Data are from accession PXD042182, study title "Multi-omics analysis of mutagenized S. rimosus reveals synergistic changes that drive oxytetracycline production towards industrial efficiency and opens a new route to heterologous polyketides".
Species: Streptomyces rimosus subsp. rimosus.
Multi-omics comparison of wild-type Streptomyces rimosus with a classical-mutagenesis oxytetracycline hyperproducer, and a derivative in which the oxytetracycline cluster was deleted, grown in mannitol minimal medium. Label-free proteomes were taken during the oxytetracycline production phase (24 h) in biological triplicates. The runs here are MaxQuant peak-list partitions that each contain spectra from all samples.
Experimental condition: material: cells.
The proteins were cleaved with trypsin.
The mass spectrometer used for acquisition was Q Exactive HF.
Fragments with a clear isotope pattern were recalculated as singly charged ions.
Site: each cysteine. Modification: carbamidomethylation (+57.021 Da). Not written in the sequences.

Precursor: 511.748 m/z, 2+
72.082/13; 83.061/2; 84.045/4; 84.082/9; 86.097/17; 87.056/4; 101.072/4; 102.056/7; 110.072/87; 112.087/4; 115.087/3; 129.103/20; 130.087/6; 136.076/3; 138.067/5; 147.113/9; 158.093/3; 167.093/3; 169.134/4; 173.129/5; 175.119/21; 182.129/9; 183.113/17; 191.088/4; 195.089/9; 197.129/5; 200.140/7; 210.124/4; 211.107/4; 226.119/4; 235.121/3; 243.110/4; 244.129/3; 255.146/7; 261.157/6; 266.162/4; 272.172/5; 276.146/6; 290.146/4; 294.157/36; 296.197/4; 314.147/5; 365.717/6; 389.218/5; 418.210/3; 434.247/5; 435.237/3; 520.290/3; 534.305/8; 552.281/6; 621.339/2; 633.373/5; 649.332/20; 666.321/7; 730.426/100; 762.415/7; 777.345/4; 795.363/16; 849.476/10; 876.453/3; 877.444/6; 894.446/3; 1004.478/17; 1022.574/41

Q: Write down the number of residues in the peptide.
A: The peptide is 8 residues long.

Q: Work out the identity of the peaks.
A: y1 +R at 175.119, y2 +D at 290.146, y3 +V at 389.218, y4 +Y at 552.281, y5 +N at 666.321, y6 +E at 795.363, y7 +V at 894.446, y1-17 at 158.093, y6-18 at 777.345, b2-18 at 210.124, b2-17 at 211.107, a1 at 101.072, a2 at 200.140, immonium V at 72.082, immonium E-18 at 84.045, immonium N at 87.056, immonium E at 102.056, immonium R-17 at 112.087, immonium Y at 136.076

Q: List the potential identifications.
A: QVENYVDR
ID confidence: very high, 99%

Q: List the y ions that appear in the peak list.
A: y1, y2, y3, y4, y5, y6 and y7.

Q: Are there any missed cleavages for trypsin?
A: Zero missed sites.

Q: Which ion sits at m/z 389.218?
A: m/z 389.218 represents y3, namely the last 3 residues (VDR), charge 1+.

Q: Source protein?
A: Prolyl endopeptidase (SRIMR7_18080, A0ABY3Z171), residues 566 to 573.